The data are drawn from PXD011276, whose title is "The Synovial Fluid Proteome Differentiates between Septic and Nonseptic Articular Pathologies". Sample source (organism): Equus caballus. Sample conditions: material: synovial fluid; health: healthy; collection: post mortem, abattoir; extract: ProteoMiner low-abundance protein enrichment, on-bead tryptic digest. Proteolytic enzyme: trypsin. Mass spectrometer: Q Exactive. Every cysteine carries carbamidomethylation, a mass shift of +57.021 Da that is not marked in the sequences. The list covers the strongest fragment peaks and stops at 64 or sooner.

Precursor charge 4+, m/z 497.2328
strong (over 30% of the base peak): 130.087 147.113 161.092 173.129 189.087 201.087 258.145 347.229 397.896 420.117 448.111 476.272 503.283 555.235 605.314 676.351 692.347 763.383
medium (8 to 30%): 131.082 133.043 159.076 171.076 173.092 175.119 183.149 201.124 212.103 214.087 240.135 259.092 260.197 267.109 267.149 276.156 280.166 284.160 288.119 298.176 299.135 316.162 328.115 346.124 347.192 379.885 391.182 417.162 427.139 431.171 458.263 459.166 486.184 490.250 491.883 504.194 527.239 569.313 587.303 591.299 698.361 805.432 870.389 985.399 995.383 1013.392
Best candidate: KCEHPNSCPLSAEESIK - 99%
Elemental formula: C81H132N24O30S2
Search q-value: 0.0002
From protein: Integrin beta-like protein 1 (ITGBL1, A0A9L0SZM1)
Location: 309-325
Protein's organism: Equus caballus
Measured neutral mass: 1984.902 Da
Residues whose order the peaks leave open: K1-H4, P5-C8, P9-L10
Fragment assignments:
- 763.383: y7+
- 147.113: y1+
- 555.235: b4+
- 130.087: y1-NH3+
- 347.229: y3+
- 676.351: y6+
- 476.272: y4+
- 605.314: y5+
- 133.043: Imm-C(cam)
- 260.197: y2+
- 1013.392: b8+
- 299.135: internal PNS
- 328.115: internal EES-H2O
- 985.399: a8+
- 427.139: internal CEH
- 288.119: internal SAE
- 458.263: y4-H2O+
- 417.162: internal SAEE
- 280.166: internal PLS-H2O
- 459.166: internal PNSC
- 527.239: a4+
- 298.176: internal PLS
- 346.124: internal EES
- 995.383: b8-H2O+
- 587.303: y5-H2O+